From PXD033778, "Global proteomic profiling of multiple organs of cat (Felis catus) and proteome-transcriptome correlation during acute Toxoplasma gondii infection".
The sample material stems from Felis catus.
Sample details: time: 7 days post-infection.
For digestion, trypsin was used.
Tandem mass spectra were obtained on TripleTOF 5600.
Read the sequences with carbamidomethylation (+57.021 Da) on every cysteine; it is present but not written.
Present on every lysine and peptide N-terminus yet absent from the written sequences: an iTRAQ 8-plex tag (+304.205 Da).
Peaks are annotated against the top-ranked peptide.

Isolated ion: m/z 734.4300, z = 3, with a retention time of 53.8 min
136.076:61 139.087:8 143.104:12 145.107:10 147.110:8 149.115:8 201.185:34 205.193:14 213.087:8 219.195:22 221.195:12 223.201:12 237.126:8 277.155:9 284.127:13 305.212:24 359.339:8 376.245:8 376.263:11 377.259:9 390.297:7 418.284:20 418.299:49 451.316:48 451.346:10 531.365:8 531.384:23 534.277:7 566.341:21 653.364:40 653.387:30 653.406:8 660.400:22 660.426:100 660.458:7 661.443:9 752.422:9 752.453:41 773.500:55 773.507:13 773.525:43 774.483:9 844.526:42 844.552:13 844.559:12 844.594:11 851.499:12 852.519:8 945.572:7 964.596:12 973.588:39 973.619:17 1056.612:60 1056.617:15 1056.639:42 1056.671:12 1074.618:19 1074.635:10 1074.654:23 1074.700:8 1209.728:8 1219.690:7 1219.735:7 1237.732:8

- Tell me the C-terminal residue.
  K, that is, lysine.

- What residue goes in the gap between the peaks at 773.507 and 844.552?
  Gap 71.045: alanine (A), residue mass 71.037.

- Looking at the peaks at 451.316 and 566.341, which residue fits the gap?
  It works out to 115.025, which fits aspartate (D) (residue mass 115.027).

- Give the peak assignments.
  451.316 y1+ | 566.341 y2+ | 653.387 y3+ | 752.453 y4+ | 851.499 y5+ | 964.596 y6+ | 418.299 b1+ | 531.384 b2+ | 660.426 b3+ | 773.507 b4+ | 844.552 b5+ | 973.588 b6+ | 1074.635 b7+ | 1056.617 b7-H2O+ | 1219.690 b8-H2O+ | 390.297 a1+ | 136.076 immonium Y | 305.212 intact tag

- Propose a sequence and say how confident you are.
  1. ILEIAETYLVVSDK | 0.99

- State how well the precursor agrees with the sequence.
  theoretical_mz=734.4345; error=-6.1 ppm.

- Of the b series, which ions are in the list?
  b1, b2, b3, b4, b5, b6 and b7.

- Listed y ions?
  y1, y2, y3, y4, y5 and y6.

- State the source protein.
  Tubulin-specific chaperone D (TBCD, A0ABI7WK70), residues 189 to 202.